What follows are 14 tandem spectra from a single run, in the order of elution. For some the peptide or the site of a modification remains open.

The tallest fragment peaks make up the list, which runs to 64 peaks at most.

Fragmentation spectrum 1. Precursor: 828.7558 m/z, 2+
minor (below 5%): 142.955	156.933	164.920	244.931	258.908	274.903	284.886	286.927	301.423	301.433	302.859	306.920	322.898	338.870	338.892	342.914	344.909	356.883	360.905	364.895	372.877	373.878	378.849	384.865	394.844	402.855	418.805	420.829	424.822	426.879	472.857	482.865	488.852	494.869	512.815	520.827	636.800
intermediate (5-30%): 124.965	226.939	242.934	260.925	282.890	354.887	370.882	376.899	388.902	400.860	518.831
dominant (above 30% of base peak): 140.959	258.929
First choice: not identified
Neutral mass: 1655.497 Da

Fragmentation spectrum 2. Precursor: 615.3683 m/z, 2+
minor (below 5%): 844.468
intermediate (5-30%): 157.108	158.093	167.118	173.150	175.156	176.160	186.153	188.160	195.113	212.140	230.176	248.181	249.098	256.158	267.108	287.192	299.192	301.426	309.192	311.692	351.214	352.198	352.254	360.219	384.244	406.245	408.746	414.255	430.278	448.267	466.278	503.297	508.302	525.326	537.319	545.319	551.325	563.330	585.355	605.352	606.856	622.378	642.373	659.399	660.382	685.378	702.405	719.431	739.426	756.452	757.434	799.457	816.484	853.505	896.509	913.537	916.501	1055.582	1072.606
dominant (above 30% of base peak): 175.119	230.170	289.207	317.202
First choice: [TMT6plex]-SPPPPPPRR
Reliability: 99%
Bonds covered: 6 of 8 | Protein match: SRC kinase signaling inhibitor 1 (Srcin1, Q9QWI6) | Position in protein: 1070-1078 | Neutral mass: 1228.722 Da | Order taken from the database: P6-R8
Annotated peaks: [(157.108, "y1-H2O"), (158.093, "y1-NH3"), (175.119, "y1"), (230.170, "whole tag"), (289.207, "a1"), (311.692, "y5^2"), (317.202, "b1"), (351.214, "internal PPR"), (360.219, "y6^2"), (408.746, "y7^2"), (414.255, "b2"), (448.267, "internal PPPR"), (508.302, "y4-NH3"), (525.326, "y4"), (545.319, "internal PPPPR"), (605.352, "y5-NH3"), (606.856, "parent-NH3^2"), (622.378, "y5"), (642.373, "internal PPPPPR"), (702.405, "y6-NH3"), (719.431, "y6"), (799.457, "y7-NH3"), (816.484, "y7"), (896.509, "y8-NH3"), (913.537, "y8")]

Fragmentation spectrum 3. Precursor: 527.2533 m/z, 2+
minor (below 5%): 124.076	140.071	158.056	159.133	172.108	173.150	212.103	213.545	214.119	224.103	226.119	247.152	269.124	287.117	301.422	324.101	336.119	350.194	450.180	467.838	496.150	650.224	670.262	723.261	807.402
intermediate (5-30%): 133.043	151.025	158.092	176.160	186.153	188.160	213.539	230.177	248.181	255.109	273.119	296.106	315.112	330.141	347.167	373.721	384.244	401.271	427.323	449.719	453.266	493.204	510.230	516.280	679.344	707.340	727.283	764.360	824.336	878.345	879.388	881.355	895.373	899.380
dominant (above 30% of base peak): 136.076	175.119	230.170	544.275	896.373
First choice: none found
Neutral mass: 1052.492 Da

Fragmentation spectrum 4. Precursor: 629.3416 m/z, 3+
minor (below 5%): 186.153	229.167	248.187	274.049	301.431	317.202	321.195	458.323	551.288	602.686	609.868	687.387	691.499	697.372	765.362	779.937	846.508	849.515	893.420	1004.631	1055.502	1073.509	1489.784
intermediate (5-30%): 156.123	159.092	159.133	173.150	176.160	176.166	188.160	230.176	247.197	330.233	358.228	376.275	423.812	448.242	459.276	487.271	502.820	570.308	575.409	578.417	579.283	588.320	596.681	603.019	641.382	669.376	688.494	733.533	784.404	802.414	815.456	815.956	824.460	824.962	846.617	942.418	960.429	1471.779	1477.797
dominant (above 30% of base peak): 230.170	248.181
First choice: no reliable match
Neutral mass: 1885.003 Da

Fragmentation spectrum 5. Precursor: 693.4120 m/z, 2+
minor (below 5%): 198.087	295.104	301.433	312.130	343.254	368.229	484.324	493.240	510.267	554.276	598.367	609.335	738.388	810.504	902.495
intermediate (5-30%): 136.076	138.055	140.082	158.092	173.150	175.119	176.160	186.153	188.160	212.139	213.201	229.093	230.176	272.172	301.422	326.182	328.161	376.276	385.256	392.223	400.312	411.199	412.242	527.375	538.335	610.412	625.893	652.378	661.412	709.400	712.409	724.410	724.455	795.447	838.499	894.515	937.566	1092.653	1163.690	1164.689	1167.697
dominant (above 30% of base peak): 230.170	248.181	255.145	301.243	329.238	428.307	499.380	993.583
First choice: [TMT6plex]-VVVM[Oxidation]NNVLPR
Reliability: 99%
Bonds covered: 9 of 9 | Protein match: Phosphatidylinositol 4-phosphate 5-kinase type-1 gamma (Pip5k1c, O70161) | Position in protein: 235-244 | Neutral mass: 1384.809 Da | Order taken from the database: none
Annotated peaks: [(158.092, "y1-NH3"), (175.119, "y1"), (230.170, "whole tag"), (255.145, "y2-NH3"), (272.172, "y2"), (301.243, "a1"), (328.161, "internal NNV"), (329.238, "b1"), (368.229, "y3-NH3"), (385.256, "y3"), (400.312, "a2"), (428.307, "b2"), (484.324, "y4"), (499.380, "a3"), (527.375, "b3"), (598.367, "y5"), (610.412, "b4-CH4SO"), (661.412, "parent-CH4SO^2"), (712.409, "y6"), (724.455, "b5-CH4SO"), (795.447, "y7-CH4SO"), (838.499, "b6-CH4SO"), (894.515, "y8-CH4SO"), (902.495, "b6"), (937.566, "b7-CH4SO"), (993.583, "y9-CH4SO")]

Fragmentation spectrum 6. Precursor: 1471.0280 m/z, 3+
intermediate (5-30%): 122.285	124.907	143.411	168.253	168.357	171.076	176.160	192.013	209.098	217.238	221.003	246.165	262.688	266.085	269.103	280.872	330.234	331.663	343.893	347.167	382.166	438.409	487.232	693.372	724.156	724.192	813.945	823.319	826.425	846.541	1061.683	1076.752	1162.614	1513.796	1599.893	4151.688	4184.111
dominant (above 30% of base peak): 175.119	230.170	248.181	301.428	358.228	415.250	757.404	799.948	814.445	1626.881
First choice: no peptide assigned
Neutral mass: 4410.062 Da

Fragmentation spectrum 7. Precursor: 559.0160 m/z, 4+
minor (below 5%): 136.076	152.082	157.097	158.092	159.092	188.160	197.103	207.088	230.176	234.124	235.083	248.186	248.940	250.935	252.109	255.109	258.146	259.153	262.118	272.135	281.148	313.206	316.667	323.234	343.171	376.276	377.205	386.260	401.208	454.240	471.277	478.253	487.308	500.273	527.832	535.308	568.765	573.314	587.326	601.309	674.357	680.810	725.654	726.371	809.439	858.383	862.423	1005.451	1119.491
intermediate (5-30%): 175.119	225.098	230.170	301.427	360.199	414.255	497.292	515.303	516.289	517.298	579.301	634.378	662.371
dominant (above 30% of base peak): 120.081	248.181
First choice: [TMT6plex]-M[Oxidation]TTFFSHNFNEDRWR
Reliability: 99%
Bonds covered: 9 of 14 | Protein match: DmX-like protein 2 (Dmxl2, Q8BPN8) | Position in protein: 1690-1704 | Neutral mass: 2232.035 Da | Order taken from the database: S6-H7, N8-E11, R13-W14
Annotated peaks: [(120.081, "imm. F"), (158.092, "y1-NH3"), (159.092, "imm. W"), (175.119, "y1"), (230.170, "whole tag"), (259.153, "y3^2"), (316.667, "y4^2"), (377.205, "b1"), (414.255, "b2-CH4SO"), (478.253, "b2"), (500.273, "y3-NH3"), (515.303, "b3-CH4SO"), (517.298, "y3"), (568.765, "y8^2"), (579.301, "b3"), (662.371, "b4-CH4SO"), (680.810, "y10^2"), (726.371, "b4"), (809.439, "b5-CH4SO"), (858.383, "y6-NH3"), (1005.451, "y7-NH3"), (1119.491, "y8-NH3")]

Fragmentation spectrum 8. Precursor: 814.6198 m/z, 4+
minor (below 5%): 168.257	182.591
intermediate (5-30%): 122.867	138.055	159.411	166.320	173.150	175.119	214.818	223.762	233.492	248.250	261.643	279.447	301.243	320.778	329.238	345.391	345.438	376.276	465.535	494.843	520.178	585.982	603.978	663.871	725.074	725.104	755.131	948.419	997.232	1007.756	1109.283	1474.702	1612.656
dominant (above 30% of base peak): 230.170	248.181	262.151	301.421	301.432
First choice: unassigned
Neutral mass: 3254.450 Da

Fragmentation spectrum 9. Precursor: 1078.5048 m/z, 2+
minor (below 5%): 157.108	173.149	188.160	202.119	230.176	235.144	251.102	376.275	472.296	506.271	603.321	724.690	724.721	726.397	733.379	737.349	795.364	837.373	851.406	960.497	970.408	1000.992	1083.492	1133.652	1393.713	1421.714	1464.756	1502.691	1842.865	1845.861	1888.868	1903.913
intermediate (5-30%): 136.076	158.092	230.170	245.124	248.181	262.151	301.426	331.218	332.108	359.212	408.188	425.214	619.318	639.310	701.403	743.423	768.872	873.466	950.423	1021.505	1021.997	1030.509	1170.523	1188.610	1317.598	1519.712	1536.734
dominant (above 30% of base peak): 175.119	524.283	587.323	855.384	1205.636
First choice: no reliable match
Neutral mass: 2154.995 Da

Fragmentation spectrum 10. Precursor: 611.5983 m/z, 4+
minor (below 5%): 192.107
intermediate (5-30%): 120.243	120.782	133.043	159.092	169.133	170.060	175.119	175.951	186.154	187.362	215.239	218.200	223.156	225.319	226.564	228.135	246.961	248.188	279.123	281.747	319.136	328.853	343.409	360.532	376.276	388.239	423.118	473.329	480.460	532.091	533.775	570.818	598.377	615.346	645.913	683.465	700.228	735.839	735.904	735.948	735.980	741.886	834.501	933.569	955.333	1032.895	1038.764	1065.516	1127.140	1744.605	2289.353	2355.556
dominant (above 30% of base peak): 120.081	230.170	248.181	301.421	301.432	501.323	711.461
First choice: [TMT6plex]-TGLPIHINGC[Carbamidomethyl]FAVTSNRK[TMT6plex]
Reliability: 90%
Bonds covered: 8 of 17 | Protein match: Sacsin (Sacs, Q9JLC8) | Position in protein: 1882-1899 | Neutral mass: 2442.364 Da | Order taken from the database: T1-G2, H6-I7, N8-A12, T14-R17
Annotated peaks: [(120.081, "imm. F"), (133.043, "imm. C(cam)"), (230.170, "whole tag"), (376.276, "y1"), (388.239, "b2"), (473.329, "a3"), (501.323, "b3"), (598.377, "b4"), (683.465, "a5"), (711.461, "b5"), (741.886, "y11^2"), (834.501, "y5"), (933.569, "y6")]

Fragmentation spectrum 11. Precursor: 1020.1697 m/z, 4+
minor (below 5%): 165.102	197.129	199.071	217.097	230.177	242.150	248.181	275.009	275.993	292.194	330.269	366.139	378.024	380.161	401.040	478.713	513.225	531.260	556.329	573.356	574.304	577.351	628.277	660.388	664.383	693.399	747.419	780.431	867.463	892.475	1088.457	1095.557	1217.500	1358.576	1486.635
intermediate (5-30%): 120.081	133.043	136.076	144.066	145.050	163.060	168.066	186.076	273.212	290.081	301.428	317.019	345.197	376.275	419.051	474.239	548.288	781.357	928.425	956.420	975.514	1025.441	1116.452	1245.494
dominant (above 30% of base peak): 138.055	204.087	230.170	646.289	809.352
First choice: [TMT6plex]-DFEDYGC[Carbamidomethyl]AC[Carbamidomethyl]RFEM[Oxidation]EGM[Oxidation]PVDESDIC[Carbamidomethyl]C[Carbamidomethyl]FQHRR
Reliability: 60%
Runners-up: something else, 40%
Neutral mass: 4076.650 Da
Annotated peaks: [(120.081, "imm. F"), (133.043, "imm. C(cam)"), (136.076, "imm. Y"), (230.170, "whole tag"), (345.197, "b1"), (646.289, "y9^2"), (928.425, "a6"), (956.420, "b6"), (1088.457, "a7"), (1116.452, "b7")]

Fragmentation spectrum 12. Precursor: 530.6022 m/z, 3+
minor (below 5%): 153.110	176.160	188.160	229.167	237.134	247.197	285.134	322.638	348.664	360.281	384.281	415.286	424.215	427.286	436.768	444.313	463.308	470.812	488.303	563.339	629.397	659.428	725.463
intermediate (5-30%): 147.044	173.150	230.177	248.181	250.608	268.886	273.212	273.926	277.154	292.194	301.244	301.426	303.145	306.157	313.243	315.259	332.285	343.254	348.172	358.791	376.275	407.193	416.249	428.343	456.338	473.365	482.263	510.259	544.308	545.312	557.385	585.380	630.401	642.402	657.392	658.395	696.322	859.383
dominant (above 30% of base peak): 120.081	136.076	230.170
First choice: not identified
Neutral mass: 1588.785 Da

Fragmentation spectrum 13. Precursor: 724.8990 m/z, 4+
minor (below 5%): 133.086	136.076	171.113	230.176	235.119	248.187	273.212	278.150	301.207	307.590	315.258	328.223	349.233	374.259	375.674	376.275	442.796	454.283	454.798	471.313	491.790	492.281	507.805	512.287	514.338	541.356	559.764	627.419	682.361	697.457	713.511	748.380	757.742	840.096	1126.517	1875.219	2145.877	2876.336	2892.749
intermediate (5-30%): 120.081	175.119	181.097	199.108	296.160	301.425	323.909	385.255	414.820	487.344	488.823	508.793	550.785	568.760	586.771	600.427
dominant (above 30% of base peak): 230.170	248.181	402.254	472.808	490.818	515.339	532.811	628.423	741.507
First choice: [TMT6plex]-ATLLLPPTLM[Oxidation]AASSEDDIDRRPIR
Reliability: 90%
Bonds covered: 9 of 23 | Protein match: Phosphatase and actin regulator 1 (Phactr1, Q2M3X8) | Position in protein: 38-61 | Neutral mass: 2895.567 Da | Order taken from the database: P6-D19, P22-I23
Annotated peaks: [(175.119, "y1"), (230.170, "whole tag"), (273.212, "a1"), (278.150, "internal PPT-H2O"), (296.160, "internal PPT"), (301.207, "b1"), (328.223, "internal TLL"), (349.233, "y5^2"), (374.259, "a2"), (385.255, "y3"), (402.254, "b2"), (454.283, "y7-H2O^2"), (487.344, "a3"), (512.287, "y8-NH3^2"), (515.339, "b3"), (541.356, "y4"), (600.427, "a4"), (628.423, "b4"), (697.457, "y5"), (713.511, "a5"), (741.507, "b5")]

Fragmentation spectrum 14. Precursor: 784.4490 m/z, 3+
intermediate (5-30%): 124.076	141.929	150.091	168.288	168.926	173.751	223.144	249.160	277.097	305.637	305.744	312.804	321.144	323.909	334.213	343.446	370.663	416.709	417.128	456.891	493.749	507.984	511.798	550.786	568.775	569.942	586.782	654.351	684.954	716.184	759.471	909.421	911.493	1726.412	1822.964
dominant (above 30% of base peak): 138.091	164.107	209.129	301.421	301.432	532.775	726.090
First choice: no peptide assigned
Neutral mass: 2350.325 Da

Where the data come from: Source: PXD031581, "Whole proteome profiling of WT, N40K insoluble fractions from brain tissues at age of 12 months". Biological source: Mus musculus. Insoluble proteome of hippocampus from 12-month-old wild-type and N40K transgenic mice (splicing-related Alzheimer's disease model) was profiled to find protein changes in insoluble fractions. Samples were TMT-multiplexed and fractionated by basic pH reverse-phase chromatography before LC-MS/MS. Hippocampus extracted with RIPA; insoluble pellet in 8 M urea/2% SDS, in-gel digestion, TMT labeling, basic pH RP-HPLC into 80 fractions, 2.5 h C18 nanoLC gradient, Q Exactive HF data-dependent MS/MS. Recorded for this sample: run type: fraction series; material: hippocampus; time: 12 months of age; extract: RIPA-insoluble fraction (8 M urea, 2% SDS); tmt mix: wild type and N40K transgenic; fraction: 30. The protease used was trypsin. MS/MS on Q Exactive HF, fragmentation by HCD.